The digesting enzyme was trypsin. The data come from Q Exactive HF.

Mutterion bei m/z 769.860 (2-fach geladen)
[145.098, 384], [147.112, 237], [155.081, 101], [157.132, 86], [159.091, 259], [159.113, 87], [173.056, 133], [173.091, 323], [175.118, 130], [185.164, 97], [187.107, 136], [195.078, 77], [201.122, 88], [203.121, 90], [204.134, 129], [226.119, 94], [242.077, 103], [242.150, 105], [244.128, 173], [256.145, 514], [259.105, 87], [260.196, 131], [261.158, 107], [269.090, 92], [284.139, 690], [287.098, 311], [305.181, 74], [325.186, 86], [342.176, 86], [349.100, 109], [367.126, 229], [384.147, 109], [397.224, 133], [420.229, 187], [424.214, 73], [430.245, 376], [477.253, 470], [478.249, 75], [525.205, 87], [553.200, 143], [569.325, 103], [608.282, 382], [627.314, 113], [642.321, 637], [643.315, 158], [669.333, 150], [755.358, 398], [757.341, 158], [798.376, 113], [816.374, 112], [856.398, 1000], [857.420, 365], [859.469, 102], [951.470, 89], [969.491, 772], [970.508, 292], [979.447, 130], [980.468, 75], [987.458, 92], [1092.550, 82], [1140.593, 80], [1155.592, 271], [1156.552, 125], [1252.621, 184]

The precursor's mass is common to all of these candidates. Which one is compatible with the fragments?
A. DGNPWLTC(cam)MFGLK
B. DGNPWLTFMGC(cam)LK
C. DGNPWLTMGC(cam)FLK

Candidate B, DGNPWLTFMGC(cam)LK. b and y ion matches: 10 for A, 13 for B and 10 for C.

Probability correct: 0.99
Fragment matches: 147.112 [y1], 159.091 [imm W], 173.056 [b2], 256.145 [internal PW-CO], 259.105 [a3], 260.196 [y2], 269.090 [b3-H2O], 284.139 [internal PW], 287.098 [b3], 349.100 [internal MGC(cam)], 367.126 [b4-NH3], 384.147 [b4], 397.224 [internal PWL], 420.229 [y3], 477.253 [y4], 553.200 [b5-NH3], 608.282 [y5], 755.358 [y6], 856.398 [y7], 951.470 [y8-H2O], 969.491 [y8], 1155.592 [y9], 1252.621 [y10]